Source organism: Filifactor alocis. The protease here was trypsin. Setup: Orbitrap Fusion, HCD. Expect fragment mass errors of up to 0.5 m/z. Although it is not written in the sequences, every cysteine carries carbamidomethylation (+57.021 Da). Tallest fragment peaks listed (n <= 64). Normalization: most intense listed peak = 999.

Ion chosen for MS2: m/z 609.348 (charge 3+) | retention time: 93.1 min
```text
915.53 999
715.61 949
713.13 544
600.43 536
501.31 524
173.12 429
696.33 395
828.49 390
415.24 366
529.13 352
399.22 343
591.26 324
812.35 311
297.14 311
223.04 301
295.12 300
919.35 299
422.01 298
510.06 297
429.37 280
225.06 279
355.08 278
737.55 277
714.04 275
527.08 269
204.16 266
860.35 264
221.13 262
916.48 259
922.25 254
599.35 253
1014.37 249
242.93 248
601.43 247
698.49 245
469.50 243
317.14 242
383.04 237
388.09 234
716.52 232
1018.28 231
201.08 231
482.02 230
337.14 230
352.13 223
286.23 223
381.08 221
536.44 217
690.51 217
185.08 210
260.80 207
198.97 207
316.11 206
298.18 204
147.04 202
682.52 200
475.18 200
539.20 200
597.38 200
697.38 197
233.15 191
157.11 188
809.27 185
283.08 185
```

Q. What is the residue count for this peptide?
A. Residue count: 18.

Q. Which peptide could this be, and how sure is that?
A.
#1 LAVNEGEVVSLDVIALGK - 0.99

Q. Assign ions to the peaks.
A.
m/z 147.04: y1
m/z 204.16: y2
m/z 317.14: y3
m/z 388.09: y4
m/z 501.31: y5
m/z 600.43: y6
m/z 828.49: y8
m/z 915.53: y9
m/z 185.08: b2
m/z 812.35: b8
m/z 696.33: b7-NH3
m/z 157.11: a2
m/z 601.43: y6 isotope
m/z 916.48: y9 isotope

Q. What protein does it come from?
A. Large ribosomal subunit protein bL21 (rplU, D6GS76), residues 25 to 42.

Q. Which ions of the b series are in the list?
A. b2 and b8.

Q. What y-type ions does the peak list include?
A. y1, y2, y3, y4, y5, y6, y8 and y9.

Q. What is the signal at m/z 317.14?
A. m/z 317.14, ion y3, the last 3 residues (LGK), charge 1+.